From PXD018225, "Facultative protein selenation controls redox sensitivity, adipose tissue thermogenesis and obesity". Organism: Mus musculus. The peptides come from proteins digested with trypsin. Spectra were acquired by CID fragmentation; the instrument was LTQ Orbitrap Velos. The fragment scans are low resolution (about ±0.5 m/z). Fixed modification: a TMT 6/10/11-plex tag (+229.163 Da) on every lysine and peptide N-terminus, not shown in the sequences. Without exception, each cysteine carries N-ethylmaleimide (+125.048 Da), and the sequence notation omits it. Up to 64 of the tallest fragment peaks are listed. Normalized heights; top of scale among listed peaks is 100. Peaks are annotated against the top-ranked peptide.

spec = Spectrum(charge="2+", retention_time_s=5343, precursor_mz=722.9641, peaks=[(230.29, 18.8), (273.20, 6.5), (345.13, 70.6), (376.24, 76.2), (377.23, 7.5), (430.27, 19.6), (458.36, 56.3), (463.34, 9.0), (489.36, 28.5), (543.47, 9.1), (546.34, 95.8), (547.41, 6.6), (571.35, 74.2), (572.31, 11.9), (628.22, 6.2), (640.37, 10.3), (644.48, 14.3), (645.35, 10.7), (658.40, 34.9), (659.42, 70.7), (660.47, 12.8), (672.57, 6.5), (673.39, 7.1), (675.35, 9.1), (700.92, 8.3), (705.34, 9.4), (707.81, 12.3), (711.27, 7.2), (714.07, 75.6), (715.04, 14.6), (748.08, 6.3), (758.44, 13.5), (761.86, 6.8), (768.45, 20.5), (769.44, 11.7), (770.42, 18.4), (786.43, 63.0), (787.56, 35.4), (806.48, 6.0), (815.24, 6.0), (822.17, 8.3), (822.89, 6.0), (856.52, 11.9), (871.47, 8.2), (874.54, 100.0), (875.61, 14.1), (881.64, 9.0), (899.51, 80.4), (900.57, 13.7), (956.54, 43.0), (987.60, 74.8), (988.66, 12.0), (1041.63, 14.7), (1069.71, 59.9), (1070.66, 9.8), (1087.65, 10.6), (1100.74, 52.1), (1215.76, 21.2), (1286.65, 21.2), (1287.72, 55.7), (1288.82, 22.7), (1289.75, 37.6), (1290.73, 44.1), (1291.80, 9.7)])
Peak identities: y(1) (376.24) | y(1) isotope (377.23) | y(2) (489.36) | y(3) (546.34) | y(3) isotope (547.41) | y(4) (659.42) | y(4) isotope (660.47) | b(4) (673.39) | prec-18^2 (714.07) | a(5) (758.44) | b(5)-18 (768.45) | b(5) (786.43) | b(5) isotope (787.56) | y(6) or a(6) (871.47) | b(6) (899.51) | b(6) isotope (900.57) | b(7) (956.54) | a(8) (1041.63) | b(8) (1069.71) | b(8) isotope (1070.66)
Possible identities: {"SQEVILGLK": "low", "NSEILLGLK": "very low"}
More than one sequence is compatible with the scan.